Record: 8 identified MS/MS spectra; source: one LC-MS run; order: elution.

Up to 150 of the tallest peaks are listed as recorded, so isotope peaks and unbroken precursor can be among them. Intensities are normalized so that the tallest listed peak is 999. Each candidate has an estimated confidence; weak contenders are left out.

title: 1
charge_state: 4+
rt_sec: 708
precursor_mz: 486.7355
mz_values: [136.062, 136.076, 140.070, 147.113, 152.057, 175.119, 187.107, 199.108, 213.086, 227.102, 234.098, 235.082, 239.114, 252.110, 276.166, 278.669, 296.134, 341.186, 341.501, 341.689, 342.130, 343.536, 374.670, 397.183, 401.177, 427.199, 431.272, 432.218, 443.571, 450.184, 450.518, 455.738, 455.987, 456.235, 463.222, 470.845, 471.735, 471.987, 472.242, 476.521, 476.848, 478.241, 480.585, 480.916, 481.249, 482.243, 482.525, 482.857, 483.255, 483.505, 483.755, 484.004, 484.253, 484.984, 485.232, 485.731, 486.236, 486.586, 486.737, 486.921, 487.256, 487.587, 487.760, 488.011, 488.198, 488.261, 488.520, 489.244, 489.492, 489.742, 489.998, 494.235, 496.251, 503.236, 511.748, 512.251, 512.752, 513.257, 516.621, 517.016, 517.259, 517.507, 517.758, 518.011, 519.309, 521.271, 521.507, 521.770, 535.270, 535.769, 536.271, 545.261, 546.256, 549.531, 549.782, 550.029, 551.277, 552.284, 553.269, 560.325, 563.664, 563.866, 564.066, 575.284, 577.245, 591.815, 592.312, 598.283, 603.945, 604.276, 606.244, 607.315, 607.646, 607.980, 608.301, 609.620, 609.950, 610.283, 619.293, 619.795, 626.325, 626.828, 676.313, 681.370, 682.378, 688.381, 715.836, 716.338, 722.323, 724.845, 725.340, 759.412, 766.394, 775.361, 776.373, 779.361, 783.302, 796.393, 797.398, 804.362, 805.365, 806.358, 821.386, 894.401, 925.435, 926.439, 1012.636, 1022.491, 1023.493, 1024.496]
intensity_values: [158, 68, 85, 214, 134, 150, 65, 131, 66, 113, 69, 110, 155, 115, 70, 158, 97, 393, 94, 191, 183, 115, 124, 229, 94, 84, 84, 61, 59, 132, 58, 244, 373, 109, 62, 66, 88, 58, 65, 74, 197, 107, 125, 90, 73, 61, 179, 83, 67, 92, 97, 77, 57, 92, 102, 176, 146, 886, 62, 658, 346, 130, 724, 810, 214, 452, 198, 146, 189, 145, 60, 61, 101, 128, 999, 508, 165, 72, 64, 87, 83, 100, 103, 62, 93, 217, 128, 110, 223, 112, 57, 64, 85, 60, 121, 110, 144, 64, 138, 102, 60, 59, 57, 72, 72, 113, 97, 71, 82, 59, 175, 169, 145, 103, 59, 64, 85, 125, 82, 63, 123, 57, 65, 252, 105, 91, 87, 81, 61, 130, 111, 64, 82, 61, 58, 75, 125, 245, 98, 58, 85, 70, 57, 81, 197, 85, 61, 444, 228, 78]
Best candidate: VGTHTPNGGTPEDYRTNK - 99%
Explained intensity: 30%
Backbone bonds with an ion: 10 of 17
Fragment ions:
* 136.076 = immonium Y
* 147.113 = y1
* 296.134 = internal GTH
* 341.186 = y5(2+)
* 341.501 = y8(3+)
* 341.689 = y5(2+) iso1
* 342.130 = internal PED
* 397.183 = internal GTHT
* 463.222 = y7(2+)
* 478.241 = b5-H2O
* 486.737 = parent(4+)
* 496.251 = b5
* 503.236 = y8-NH3(2+)
* 511.748 = y8(2+)
* 512.251 = y8(2+) iso1
* 512.752 = y8(2+) iso2
* 513.257 = y8(2+) iso3
* 553.269 = y9-H2O(2+)
* 610.283 = y11-H2O(2+)
* 619.293 = y11(2+)
* 619.795 = y11(2+) iso1
* 676.313 = y12(2+)
* 681.370 = y5
* 682.378 = y5 iso1
* 715.836 = y13-H2O(2+)
* 716.338 = y13-H2O(2+) iso1
* 724.845 = y13(2+)
* 775.361 = y14(2+)
* 779.361 = y6-NH3
* 796.393 = y6
* 797.398 = y6 iso1
* 804.362 = b9-NH3
* 821.386 = b9
* 925.435 = y7
* 926.439 = y7 iso1
* 1022.491 = y8
* 1023.493 = y8 iso1
* 1024.496 = y8 iso2

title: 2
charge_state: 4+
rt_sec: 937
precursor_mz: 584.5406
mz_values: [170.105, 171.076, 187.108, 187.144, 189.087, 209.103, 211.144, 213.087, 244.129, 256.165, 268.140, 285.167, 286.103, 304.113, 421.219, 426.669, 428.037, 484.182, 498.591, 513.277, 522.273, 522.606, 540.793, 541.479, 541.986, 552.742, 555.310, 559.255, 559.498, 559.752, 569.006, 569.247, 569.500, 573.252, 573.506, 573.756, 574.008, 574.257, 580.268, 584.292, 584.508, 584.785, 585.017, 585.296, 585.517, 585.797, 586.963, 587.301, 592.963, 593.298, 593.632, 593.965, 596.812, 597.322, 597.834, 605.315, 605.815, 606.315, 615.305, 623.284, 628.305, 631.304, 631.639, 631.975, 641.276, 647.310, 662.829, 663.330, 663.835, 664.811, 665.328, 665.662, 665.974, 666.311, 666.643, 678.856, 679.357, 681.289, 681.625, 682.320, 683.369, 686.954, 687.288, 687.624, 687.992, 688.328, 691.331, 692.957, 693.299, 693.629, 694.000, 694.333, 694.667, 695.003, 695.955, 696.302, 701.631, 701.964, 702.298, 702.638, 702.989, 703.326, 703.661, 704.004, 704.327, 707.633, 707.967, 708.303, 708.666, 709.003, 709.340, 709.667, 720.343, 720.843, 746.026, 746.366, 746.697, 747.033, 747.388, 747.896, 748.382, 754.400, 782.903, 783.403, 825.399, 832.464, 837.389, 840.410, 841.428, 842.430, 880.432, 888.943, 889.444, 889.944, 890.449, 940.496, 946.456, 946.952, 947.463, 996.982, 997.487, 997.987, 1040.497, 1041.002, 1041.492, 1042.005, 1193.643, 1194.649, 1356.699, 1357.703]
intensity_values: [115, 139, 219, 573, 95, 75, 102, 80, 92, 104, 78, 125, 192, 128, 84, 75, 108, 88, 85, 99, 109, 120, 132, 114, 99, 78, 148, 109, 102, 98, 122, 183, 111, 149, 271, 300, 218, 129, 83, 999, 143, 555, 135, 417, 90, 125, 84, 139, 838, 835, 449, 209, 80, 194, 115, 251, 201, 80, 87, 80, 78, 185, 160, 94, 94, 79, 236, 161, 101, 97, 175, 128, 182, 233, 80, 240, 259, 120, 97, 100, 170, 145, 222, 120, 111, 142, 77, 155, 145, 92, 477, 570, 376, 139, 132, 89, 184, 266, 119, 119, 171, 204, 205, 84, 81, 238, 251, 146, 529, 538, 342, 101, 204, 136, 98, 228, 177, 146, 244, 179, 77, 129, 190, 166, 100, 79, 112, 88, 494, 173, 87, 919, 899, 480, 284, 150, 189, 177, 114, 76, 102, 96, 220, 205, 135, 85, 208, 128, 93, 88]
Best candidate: VGVSTDPDAHYGPVVSAQHRDK - 99%
Explained intensity: 44%
Backbone bonds with an ion: 14 of 21
Fragment ions:
* 244.129 = y2-H2O
* 256.165 = b3
* 286.103 = internal STD-H2O
* 304.113 = internal STD
* 421.219 = y7(2+)
* 498.591 = y13(3+)
* 522.273 = y14(3+)
* 522.606 = y14(3+) iso1
* 592.963 = y16(3+)
* 593.298 = y16(3+) iso1
* 593.632 = y16(3+) iso2
* 593.965 = y16(3+) iso3
* 597.322 = y11(2+)
* 631.304 = y17(3+)
* 631.639 = y17(3+) iso1
* 631.975 = y17(3+) iso2
* 678.856 = y12(2+)
* 679.357 = y12(2+) iso1
* 683.369 = y5
* 694.000 = y19(3+)
* 694.333 = y19(3+) iso1
* 694.667 = y19(3+) iso2
* 695.003 = y19(3+) iso3
* 746.026 = y21(3+)
* 746.366 = y21(3+) iso1
* 746.697 = y21(3+) iso2
* 747.033 = y21(3+) iso3
* 747.388 = y13(2+)
* 747.896 = y13(2+) iso1
* 754.400 = y6
* 782.903 = y14(2+)
* 783.403 = y14(2+) iso1
* 840.410 = y15(2+)
* 841.428 = y7
* 842.430 = y7 iso1
* 880.432 = y16-NH3(2+)
* 888.943 = y16(2+)
* 889.444 = y16(2+) iso1
* 889.944 = y16(2+) iso2
* 890.449 = y16(2+) iso3
* 940.496 = y8
* 946.456 = y17(2+)
* 946.952 = y17(2+) iso1
* 996.982 = y18(2+)
* 997.487 = y18(2+) iso1
* 997.987 = y18(2+) iso2
* 1040.497 = y19(2+)
* 1041.002 = y19(2+) iso1
* 1193.643 = y11
* 1194.649 = y11 iso1
* 1356.699 = y12
* 1357.703 = y12 iso1

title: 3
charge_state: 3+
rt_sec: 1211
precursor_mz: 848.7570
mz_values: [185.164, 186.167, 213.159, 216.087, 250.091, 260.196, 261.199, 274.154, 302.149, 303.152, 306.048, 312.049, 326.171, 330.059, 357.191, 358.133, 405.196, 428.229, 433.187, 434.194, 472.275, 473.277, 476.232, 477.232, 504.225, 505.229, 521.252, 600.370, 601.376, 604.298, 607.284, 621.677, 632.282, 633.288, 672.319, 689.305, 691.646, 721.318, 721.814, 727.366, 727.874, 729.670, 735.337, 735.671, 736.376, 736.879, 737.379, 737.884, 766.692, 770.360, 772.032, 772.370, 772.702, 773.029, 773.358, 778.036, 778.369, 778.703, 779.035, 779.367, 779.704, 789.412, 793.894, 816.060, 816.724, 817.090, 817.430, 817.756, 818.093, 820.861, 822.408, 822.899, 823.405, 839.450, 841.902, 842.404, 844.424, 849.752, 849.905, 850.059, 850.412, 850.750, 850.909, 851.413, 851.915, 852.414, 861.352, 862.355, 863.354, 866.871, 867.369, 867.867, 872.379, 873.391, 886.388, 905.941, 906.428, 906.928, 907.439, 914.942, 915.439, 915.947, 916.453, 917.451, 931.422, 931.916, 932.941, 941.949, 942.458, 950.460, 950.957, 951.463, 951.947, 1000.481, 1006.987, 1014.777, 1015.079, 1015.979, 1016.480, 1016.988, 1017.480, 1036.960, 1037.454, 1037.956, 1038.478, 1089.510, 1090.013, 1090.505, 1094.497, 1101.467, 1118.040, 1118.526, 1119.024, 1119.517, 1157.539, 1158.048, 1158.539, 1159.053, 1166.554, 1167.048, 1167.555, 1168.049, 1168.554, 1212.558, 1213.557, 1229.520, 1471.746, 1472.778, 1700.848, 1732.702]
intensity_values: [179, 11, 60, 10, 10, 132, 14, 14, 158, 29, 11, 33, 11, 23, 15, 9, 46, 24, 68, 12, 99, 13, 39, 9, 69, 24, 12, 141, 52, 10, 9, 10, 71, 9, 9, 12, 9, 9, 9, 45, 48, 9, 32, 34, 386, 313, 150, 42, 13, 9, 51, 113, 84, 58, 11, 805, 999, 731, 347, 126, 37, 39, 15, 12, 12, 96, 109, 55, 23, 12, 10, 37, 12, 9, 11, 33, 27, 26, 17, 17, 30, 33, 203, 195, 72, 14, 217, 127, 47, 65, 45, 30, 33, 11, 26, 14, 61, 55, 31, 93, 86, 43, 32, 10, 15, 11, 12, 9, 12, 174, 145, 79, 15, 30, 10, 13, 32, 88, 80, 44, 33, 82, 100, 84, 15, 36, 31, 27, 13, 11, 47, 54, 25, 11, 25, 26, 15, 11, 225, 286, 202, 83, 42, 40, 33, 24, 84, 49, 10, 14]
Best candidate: VIPGFMAQGGDPSGTGRGGSDKPDLK - 99%
Explained intensity: 72%
Backbone bonds with an ion: 13 of 25
Fragment ions:
* 185.164 = a2
* 186.167 = a2 iso1
* 213.159 = b2
* 260.196 = y2
* 261.199 = y2 iso1
* 302.149 = internal PGF
* 303.152 = internal PGF iso1
* 326.171 = internal PDL
* 358.133 = internal QGGD
* 433.187 = internal PGFM
* 434.194 = internal PGFM iso1
* 472.275 = y4
* 473.277 = y4 iso1
* 504.225 = internal PGFMA
* 505.229 = internal PGFMA iso1
* 600.370 = y5
* 601.376 = y5 iso1
* 632.282 = internal PGFMAQ
* 633.288 = internal PGFMAQ iso1
* 727.366 = y15-H2O(2+)
* 727.874 = y15-NH3(2+)
* 736.376 = y15(2+)
* 736.879 = y15(2+) iso1
* 737.379 = y15(2+) iso2
* 737.884 = y15(2+) iso3
* 778.036 = y24(3+)
* 778.369 = y24(3+) iso1
* 778.703 = y24(3+) iso2
* 779.035 = y24(3+) iso3
* 793.894 = y16(2+)
* 822.408 = y17(2+)
* 841.902 = y18-H2O(2+)
* 842.404 = y18-NH3(2+)
* 850.909 = y18(2+)
* 851.413 = y18(2+) iso1
* 851.915 = y18(2+) iso2
* 852.414 = y18(2+) iso3
* 905.941 = y19-H2O(2+)
* 906.428 = b20-H2O(2+)
* 906.928 = b20-H2O(2+) iso1
* 914.942 = y19(2+)
* 915.439 = y19(2+) iso1
* 915.947 = y19(2+) iso2
* 916.453 = y19(2+) iso3
* 941.949 = y20-NH3(2+)
* 942.458 = y20-NH3(2+) iso1
* 950.460 = y20(2+)
* 950.957 = y20(2+) iso1
* 951.463 = y20(2+) iso2
* 1006.987 = y21-H2O(2+)
* 1015.979 = y21(2+)
* 1016.480 = y21(2+) iso1
* 1016.988 = y21(2+) iso2
* 1089.510 = y22(2+)
* 1090.013 = y22(2+) iso1
* 1118.040 = y23(2+)
* 1157.539 = y24-H2O(2+)
* 1158.048 = y24-H2O(2+) iso1
* 1166.554 = y24(2+)
* 1167.048 = y24(2+) iso1
* 1167.555 = y24(2+) iso2
* 1168.049 = y24(2+) iso3
* 1471.746 = y15

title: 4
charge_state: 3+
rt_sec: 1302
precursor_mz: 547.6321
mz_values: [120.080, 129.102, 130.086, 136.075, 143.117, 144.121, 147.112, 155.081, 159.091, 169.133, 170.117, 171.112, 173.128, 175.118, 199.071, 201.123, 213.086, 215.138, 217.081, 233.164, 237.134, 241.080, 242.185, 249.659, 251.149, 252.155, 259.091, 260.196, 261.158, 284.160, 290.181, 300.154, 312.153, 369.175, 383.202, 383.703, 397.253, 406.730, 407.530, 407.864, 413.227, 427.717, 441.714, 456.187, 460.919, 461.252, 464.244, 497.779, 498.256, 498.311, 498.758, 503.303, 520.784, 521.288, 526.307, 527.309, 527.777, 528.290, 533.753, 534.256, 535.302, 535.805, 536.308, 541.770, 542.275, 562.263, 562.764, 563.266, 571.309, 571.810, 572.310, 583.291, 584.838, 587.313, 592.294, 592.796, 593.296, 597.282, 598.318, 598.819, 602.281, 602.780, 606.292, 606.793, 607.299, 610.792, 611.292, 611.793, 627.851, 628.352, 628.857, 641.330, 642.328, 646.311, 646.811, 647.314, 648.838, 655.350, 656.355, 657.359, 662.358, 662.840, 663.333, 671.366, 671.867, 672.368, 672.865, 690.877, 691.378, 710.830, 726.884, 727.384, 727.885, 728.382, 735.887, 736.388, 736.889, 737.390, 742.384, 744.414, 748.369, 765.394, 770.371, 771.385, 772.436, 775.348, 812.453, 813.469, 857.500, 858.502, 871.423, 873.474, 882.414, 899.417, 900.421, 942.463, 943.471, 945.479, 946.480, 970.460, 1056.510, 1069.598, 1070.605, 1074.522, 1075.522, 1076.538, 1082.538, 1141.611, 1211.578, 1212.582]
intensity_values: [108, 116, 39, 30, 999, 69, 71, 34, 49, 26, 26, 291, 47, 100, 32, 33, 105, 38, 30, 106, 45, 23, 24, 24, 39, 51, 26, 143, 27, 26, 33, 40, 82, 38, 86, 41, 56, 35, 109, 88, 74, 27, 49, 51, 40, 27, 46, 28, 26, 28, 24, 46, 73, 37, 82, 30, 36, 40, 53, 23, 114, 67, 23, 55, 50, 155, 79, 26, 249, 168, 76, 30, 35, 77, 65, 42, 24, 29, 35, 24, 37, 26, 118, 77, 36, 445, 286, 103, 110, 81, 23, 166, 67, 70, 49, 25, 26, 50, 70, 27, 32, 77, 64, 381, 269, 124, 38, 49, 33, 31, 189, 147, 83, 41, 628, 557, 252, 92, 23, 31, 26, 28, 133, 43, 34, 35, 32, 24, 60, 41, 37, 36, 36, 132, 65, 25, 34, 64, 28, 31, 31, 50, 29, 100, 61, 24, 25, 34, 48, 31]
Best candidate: GIESITLDRGAMHLK - 99%
Explained intensity: 50%
Backbone bonds with an ion: 12 of 14
Fragment ions:
* 129.102 = y1-H2O
* 130.086 = y1-NH3
* 143.117 = a2
* 144.121 = a2 iso1
* 147.112 = y1
* 171.112 = b2
* 173.128 = internal SI-CO
* 199.071 = internal ES-H2O
* 201.123 = internal SI
* 215.138 = internal IT
* 217.081 = internal ES
* 242.185 = y2-H2O
* 251.149 = internal HL
* 260.196 = y2
* 300.154 = b3
* 369.175 = b4-H2O
* 397.253 = y3
* 406.730 = y7(2+)
* 464.244 = y8(2+)
* 520.784 = y9(2+)
* 521.288 = y9(2+) iso1
* 528.290 = y4
* 571.309 = y10(2+)
* 571.810 = y10(2+) iso1
* 572.310 = y10(2+) iso2
* 627.851 = y11(2+)
* 628.352 = y11(2+) iso1
* 628.857 = y11(2+) iso2
* 656.355 = y6
* 657.359 = y6 iso1
* 662.358 = y12-H2O(2+)
* 671.366 = y12(2+)
* 671.867 = y12(2+) iso1
* 672.368 = y12(2+) iso2
* 672.865 = y12(2+) iso3
* 726.884 = y13-H2O(2+)
* 727.384 = y13-H2O(2+) iso1
* 727.885 = y13-H2O(2+) iso2
* 728.382 = y13-H2O(2+) iso3
* 735.887 = y13(2+)
* 736.388 = y13(2+) iso1
* 736.889 = y13(2+) iso2
* 737.390 = y13(2+) iso3
* 812.453 = y7
* 1141.611 = y10
Probable co-eluting peptide: ARANLDEEAPGWDFDATRR (4+, m/z 548.26): y1 175.118, b4 413.227, y4 503.303, b5 526.307, b6 641.330, y6 765.394, b7 770.371, b8 899.417, b9 970.460

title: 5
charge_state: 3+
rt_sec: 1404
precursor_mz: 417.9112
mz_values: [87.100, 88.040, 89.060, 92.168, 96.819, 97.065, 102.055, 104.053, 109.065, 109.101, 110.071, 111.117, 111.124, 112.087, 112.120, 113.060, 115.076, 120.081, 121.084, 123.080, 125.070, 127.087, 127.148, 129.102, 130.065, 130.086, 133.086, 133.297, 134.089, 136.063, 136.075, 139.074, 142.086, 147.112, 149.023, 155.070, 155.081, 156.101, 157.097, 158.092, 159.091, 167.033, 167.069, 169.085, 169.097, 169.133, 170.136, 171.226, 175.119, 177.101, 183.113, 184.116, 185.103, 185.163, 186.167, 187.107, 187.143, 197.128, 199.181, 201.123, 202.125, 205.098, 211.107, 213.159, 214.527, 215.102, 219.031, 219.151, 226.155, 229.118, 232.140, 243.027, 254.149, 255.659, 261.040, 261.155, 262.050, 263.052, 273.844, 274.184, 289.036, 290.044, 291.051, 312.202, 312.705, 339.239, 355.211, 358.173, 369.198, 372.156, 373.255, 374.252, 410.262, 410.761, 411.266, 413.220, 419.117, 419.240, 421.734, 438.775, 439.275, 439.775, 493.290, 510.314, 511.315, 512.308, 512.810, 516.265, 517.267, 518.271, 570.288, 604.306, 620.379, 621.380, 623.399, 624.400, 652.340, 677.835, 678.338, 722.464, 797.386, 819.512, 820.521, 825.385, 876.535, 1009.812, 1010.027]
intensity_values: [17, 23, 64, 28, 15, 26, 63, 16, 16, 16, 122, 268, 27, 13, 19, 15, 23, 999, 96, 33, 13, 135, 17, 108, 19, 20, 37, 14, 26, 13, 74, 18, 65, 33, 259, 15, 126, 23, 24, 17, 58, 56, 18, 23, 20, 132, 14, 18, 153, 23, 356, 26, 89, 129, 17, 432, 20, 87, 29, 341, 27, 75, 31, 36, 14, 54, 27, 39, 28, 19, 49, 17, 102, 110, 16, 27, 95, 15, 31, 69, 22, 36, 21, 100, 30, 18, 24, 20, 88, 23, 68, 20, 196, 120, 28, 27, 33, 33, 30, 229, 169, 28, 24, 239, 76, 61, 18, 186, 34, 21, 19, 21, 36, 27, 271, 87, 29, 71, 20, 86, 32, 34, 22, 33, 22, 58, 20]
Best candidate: EVFGPVLHVVR - 99%
Explained intensity: 55%
Backbone bonds with an ion: 9 of 10
Fragment ions:
* 102.055 = a1
* 110.071 = immonium H
* 112.087 = immonium R-NH3
* 120.081 = immonium F
* 121.084 = immonium F iso1
* 127.087 = internal GP-CO
* 155.081 = internal GP
* 158.092 = y1-NH3
* 169.133 = internal PV-CO
* 170.136 = internal PV-CO iso1
* 175.119 = y1
* 177.101 = internal FG-CO
* 185.163 = internal VL-CO
* 186.167 = internal VL-CO iso1
* 197.128 = internal PV
* 201.123 = a2
* 202.125 = a2 iso1
* 205.098 = internal FG
* 211.107 = b2-H2O
* 213.159 = internal VL
* 229.118 = b2
* 254.149 = internal GPV
* 255.659 = y4(2+)
* 274.184 = y2
* 312.202 = y5(2+)
* 312.705 = y5(2+) iso1
* 358.173 = b3-H2O
* 373.255 = y3
* 410.262 = y7(2+)
* 410.761 = y7(2+) iso1
* 411.266 = y7(2+) iso2
* 438.775 = y8(2+)
* 439.275 = y8(2+) iso1
* 439.775 = y8(2+) iso2
* 493.290 = y4-NH3
* 510.314 = y4
* 511.315 = y4 iso1
* 512.308 = y9(2+)
* 512.810 = y9(2+) iso1
* 623.399 = y5
* 624.400 = y5 iso1
* 722.464 = y6
* 819.512 = y7
* 820.521 = y7 iso1
* 876.535 = y8

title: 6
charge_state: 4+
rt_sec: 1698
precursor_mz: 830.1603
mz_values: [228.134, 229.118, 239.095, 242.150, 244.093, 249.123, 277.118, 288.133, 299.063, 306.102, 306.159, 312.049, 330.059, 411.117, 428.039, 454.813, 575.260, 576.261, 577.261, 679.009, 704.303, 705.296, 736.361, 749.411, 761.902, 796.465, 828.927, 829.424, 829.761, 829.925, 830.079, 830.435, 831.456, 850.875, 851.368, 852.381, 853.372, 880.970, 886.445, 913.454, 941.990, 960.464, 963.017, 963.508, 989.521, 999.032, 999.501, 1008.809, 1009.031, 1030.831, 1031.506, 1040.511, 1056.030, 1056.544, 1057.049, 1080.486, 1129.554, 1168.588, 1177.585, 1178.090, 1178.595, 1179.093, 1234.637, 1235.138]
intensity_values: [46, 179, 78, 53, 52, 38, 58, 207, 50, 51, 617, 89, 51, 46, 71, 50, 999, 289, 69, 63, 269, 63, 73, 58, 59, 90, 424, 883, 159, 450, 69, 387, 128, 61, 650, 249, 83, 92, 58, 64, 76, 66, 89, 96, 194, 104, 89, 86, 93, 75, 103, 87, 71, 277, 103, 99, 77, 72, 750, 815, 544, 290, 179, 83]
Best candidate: EVLQLAAGERDPARFATVADQDLFEPGDMR - 90%
Explained intensity: 52%
Backbone bonds with an ion: 7 of 29
Fragment ions:
* 229.118 = b2
* 242.150 = internal LQ
* 244.093 = internal DQ
* 249.123 = internal FE-CO
* 277.118 = internal FE
* 288.133 = y5(2+)
* 306.159 = y2
* 575.260 = y5
* 576.261 = y5 iso1
* 577.261 = y5 iso2
* 704.303 = y6
* 851.368 = y7
* 963.017 = b18(2+)
* 989.521 = b19-H2O(2+)
* 1168.588 = b22-H2O(2+)
* 1177.585 = b22(2+)
* 1178.090 = b22(2+) iso1
* 1178.595 = b22(2+) iso2
* 1179.093 = b22(2+) iso3

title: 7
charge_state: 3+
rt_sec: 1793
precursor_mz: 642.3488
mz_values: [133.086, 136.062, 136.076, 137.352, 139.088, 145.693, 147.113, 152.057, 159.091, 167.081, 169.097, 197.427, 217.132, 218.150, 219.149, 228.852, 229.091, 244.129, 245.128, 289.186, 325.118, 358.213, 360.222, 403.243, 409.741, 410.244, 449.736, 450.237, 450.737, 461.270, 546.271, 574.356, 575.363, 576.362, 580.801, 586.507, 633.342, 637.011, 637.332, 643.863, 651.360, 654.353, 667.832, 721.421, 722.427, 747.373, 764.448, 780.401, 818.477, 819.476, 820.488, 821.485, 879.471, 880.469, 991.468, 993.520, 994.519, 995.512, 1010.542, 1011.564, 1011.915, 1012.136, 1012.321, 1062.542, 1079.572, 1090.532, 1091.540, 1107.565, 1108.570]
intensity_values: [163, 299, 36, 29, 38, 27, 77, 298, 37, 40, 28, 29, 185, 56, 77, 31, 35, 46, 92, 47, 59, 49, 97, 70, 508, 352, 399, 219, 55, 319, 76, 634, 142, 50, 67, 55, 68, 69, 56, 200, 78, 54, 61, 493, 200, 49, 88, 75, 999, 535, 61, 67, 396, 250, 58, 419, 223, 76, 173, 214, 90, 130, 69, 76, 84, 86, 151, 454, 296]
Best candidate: VFRFTLDNNPFLTAAAK - 99%
Explained intensity: 67%
Backbone bonds with an ion: 13 of 16
Fragment ions:
* 147.113 = y1
* 217.132 = internal PF-CO
* 218.150 = y2
* 219.149 = a2
* 229.091 = internal NN
* 244.129 = internal TAA
* 245.128 = internal PF
* 289.186 = y3
* 358.213 = internal PFL
* 360.222 = y4
* 403.243 = b3
* 409.741 = y8(2+)
* 410.244 = y8(2+) iso1
* 461.270 = y5
* 574.356 = y6
* 575.363 = y6 iso1
* 576.362 = y6 iso2
* 633.342 = b5-H2O
* 651.360 = b5
* 667.832 = b11-NH3(2+)
* 721.421 = y7
* 722.427 = y7 iso1
* 764.448 = b6
* 818.477 = y8
* 819.476 = y8 iso1
* 879.471 = b7
* 880.469 = b7 iso1
* 993.520 = b8
* 994.519 = b8 iso1
* 1090.532 = b9-NH3
* 1107.565 = b9
* 1108.570 = b9 iso1

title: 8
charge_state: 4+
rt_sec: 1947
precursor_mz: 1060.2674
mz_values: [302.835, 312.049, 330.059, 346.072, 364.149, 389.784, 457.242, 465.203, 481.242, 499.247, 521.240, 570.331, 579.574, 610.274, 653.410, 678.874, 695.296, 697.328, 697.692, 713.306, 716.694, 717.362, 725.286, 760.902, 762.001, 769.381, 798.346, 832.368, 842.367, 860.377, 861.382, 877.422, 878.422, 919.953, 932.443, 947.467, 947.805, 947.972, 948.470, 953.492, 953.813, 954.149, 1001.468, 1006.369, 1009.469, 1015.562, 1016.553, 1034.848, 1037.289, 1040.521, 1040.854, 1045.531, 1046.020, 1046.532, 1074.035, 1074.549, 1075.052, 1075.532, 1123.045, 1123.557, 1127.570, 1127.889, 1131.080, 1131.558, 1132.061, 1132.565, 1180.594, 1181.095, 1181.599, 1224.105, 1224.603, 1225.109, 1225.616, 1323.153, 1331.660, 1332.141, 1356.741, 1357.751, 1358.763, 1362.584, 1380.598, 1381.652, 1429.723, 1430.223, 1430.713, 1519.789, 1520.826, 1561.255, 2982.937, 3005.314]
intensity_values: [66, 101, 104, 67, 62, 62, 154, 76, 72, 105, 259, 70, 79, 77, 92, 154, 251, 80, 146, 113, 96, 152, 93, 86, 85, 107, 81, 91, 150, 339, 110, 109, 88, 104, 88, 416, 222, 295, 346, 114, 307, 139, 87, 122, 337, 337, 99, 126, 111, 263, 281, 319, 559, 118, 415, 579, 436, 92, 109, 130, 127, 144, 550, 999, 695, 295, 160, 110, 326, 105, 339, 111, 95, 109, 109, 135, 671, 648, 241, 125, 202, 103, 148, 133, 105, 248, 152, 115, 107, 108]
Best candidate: VYSDFTFPYPYPVSQSVNGPVGGMEYPMITFNGPRPVK - 90%
Explained intensity: 44%
Backbone bonds with an ion: 15 of 37
Fragment ions:
* 364.149 = internal DFT
* 457.242 = internal PYPV
* 465.203 = b4
* 499.247 = internal PVSQS
* 521.240 = internal PYPY
* 653.410 = y6
* 678.874 = y12(2+)
* 695.296 = b6-H2O
* 713.306 = b6
* 717.362 = internal PYPYPV
* 842.367 = b7-H2O
* 860.377 = b7
* 861.382 = b7 iso1
* 947.467 = y17(2+)
* 947.972 = y17(2+) iso1
* 948.470 = y17(2+) iso2
* 953.492 = y27(3+)
* 1015.562 = y9
* 1045.531 = y19(2+)
* 1074.035 = y20(2+)
* 1131.080 = y21(2+)
* 1180.594 = y22(2+)
* 1181.095 = y22(2+) iso1
* 1224.105 = y23(2+)
* 1323.153 = y25-NH3(2+)
* 1331.660 = y25(2+)
* 1356.741 = y12
* 1357.751 = y12 iso1
* 1358.763 = y12 iso2
* 1362.584 = b11-H2O
* 1380.598 = b11
* 1429.723 = y27(2+)
* 1430.223 = y27(2+) iso1
* 1430.713 = y27(2+) iso2
* 1519.789 = y13

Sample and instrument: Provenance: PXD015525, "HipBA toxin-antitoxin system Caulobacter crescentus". The sample derives from Caulobacter vibrioides NA1000. Sample details: strain: NA1000; material: cells; genotype: wild type; time: exponential phase; medium: PYE; extract: SCX fraction, IMAC phosphopeptide enrichment. The proteins were cleaved with trypsin. Precursors were fragmented using HCD; instrument: Q Exactive.